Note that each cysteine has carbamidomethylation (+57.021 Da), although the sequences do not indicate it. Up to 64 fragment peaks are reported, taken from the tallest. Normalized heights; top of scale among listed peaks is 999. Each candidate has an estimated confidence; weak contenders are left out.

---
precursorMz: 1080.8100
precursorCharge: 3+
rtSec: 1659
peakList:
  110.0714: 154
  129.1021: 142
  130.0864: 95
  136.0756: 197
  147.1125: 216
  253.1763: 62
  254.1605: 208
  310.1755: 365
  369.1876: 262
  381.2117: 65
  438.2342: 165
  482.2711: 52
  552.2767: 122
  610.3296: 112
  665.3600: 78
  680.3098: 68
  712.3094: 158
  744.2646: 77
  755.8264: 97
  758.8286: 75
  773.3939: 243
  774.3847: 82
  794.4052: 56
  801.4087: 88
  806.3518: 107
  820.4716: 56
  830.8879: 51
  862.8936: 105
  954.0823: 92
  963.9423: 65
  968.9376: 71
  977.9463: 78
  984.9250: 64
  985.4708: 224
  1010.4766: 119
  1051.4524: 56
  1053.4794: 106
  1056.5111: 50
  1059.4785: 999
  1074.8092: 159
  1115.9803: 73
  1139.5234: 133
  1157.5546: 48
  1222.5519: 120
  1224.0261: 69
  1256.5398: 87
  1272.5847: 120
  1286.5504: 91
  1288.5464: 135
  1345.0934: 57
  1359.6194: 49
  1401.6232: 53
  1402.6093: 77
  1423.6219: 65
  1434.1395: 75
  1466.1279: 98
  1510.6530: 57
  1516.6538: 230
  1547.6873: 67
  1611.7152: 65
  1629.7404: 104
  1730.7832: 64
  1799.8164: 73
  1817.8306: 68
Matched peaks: 147.1125: y1 +K | 310.1755: y2 +Y | 381.2117: y3 +A | 438.2342: y4 +G | 552.2767: y5 +N | 665.3600: y6 +L | 794.4052: y7 +E | 1010.4766: y9 +SE | 1139.5234: y10 +E | 1286.5504: y11 +M(ox) | 1423.6219: y12 +H | 712.3094: y12^2 | 1510.6530: y13 +S | 755.8264: y13^2 | 806.3518: y14^2 +T | 862.8936: y15^2 +I | 984.9250: y17^2 +ED | 254.1605: b2 +RP | 369.1876: b3 +D | 482.2711: b4 +I | 610.3296: b5 +Q | 773.3939: b6 +Y | 985.4708: b8 +PD | 1056.5111: b9 +A | 1157.5546: b10 +T | 1272.5847: b11 +D | 1401.6232: b12 +E | 1516.6538: b13 +D | 758.8286: b13^2 | 1629.7404: b14 +I | 1730.7832: b15 +T | 1817.8306: b16 +S | 977.9463: b17^2 +H | 1051.4524: b18^2 +M(ox) | 1115.9803: b19^2 +E | 1224.0261: b21^2 +SE | 1288.5464: b22^2 +E | 1345.0934: b23^2 +L | 1466.1279: b26^2 +NGA | 129.1021: y1-18 | 130.0864: y1-17 | 1222.5519: y11-64 | 1359.6194: y12-64 | 680.3098: y12-64^2 | 1547.6873: y14-64 | 830.8879: y15-64^2 | 1799.8164: b16-18 | 968.9376: b17-18^2 | 1059.4785: prec-64^3 | 1074.8092: prec-18^3 | 110.0714: immonium H | 136.0756: immonium Y
Peptide matches:
* RPDIQYPDATDEDITSHM(ox)ESEELNGAYK | 0.99
Modified residues: oxidation on M18
Cleavages seen: 24 of 27
From protein: Osteopontin (SPP1, P10451)
Residues: 176-203
Organism: Homo sapiens
Order taken from the database: R1-P2, P7-D8, S20-E21

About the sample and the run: Material from Homo sapiens was analysed. Experimental condition: material: urine; clinical group: healthy; extract: protein fraction (ultrafiltration retentate, digested); fraction: fraction 6; method: LC-MS/MS, Q Exactive. Fragment ions were generated by HCD.